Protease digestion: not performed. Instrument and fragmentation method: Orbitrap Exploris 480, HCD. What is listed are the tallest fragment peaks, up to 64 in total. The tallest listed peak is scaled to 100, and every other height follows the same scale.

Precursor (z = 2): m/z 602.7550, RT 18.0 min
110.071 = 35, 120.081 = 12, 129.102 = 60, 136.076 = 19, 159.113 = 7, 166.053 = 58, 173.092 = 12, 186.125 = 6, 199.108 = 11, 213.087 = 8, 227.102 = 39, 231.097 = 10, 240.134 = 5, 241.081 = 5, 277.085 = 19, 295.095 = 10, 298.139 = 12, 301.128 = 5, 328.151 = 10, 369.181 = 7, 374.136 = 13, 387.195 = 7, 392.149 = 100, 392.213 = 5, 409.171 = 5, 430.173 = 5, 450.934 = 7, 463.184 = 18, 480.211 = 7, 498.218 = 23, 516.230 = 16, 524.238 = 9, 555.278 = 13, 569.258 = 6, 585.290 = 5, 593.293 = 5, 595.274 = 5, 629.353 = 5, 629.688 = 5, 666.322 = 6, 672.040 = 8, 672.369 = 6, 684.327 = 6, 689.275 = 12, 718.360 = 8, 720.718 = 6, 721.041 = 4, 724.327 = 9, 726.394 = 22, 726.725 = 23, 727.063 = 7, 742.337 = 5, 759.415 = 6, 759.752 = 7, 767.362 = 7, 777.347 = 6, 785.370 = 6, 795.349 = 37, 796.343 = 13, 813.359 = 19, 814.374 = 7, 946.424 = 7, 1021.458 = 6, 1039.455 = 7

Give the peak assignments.
166.05 → y1 +M[+15.9949]
295.10 → y2 +E
392.15 → y3 +P
463.18 → y4 +A
689.28 → y6 +PE
946.42 → y8 +KE
516.23 → b4
742.34 → b6 +PE
813.36 → b7 +A
1039.46 → b9 +PE
277.09 → y2-H2O
328.15 → y3-CH4SO
374.14 → y3-H2O
241.08 → b2-H2O
369.18 → b3-H2O
498.22 → b4-H2O
595.27 → b5-H2O
298.14 → b5-H2O 2+
724.33 → b6-H2O
795.35 → b7-H2O
796.34 → b7-NH3
1021.46 → b9-H2O
231.10 → a2
785.37 → a7
199.11 → int(EP-CO)
227.10 → int(EP)
524.24 → int(PEAPE)

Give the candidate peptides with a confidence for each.
EEKEPEAPEM[+15.9949] (prob. 0.99)

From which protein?
Septin-9 (SEPTIN9, Q9UHD8, Homo sapiens), residues 577 to 586.

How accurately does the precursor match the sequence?
The theoretical value, m/z 602.7555, yields a relative error of -0.9 ppm.